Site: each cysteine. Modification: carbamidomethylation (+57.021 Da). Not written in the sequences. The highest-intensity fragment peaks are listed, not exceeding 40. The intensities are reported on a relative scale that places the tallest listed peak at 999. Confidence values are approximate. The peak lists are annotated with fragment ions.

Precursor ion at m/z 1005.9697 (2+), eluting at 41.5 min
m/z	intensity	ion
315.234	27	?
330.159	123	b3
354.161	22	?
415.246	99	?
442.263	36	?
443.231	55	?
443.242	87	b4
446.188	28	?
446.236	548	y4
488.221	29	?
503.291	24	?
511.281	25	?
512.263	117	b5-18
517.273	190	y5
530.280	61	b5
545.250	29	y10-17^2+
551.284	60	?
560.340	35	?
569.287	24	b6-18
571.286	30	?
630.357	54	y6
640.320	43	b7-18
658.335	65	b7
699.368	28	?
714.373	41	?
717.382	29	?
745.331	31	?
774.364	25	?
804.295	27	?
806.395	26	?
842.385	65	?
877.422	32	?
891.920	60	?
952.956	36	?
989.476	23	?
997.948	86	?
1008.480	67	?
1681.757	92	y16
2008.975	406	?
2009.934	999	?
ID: ETVISGASCTTNCLAPMAK (prob. 90%)
PTMs: only the fixed ones
Formula: C81H139N23O30S3
Precursor mass error: +1.4 ppm
Share of listed intensity explained: 37%
Backbone bonds with an ion: 7 of 18
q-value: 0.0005

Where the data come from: The enzyme used for digestion was trypsin.